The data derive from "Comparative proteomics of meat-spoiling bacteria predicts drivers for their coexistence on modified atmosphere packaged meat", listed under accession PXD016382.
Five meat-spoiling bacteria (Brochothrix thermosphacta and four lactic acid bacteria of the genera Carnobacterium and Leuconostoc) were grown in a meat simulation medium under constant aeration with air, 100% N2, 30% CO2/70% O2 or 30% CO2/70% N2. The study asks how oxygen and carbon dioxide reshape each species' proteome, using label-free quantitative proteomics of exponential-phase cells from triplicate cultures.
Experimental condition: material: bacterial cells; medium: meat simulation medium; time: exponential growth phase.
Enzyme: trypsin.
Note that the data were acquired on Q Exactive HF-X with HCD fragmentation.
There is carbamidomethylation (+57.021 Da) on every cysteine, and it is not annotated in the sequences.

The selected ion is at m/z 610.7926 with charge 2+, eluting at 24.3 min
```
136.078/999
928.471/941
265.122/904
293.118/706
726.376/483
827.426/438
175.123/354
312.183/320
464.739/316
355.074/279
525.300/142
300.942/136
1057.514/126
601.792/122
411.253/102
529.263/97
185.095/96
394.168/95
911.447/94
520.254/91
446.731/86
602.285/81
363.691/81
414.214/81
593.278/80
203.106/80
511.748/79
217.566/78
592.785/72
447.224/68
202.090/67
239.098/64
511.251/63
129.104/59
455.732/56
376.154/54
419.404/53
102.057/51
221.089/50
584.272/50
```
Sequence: YETTNSNVHR - 0.99
PTMs: none
Formula: C50H77N17O19
Theoretical neutral mass: 1219.5582 Da
Precursor error: +10.2 ppm
Bonds covered: 8 of 9
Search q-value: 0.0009
Order not shown by the fragments: N5-S6
Assignments:
136.08  immonium Y
928.47  y8
265.12  a2
293.12  b2
726.38  y6
827.43  y7
175.12  y1
312.18  y2
464.74  y8++
525.30  y4
1057.51  y9
601.79  prec-H2O++
411.25  y3
529.26  y9++
185.10  TT-H2O internal
394.17  b3
911.45  y8-NH3
520.25  y9-H2O++
602.29  prec-NH3++
363.69  y6++
414.21  y7++
203.11  TT internal
455.73  y8-H2O++
376.15  b3-H2O
102.06  immonium E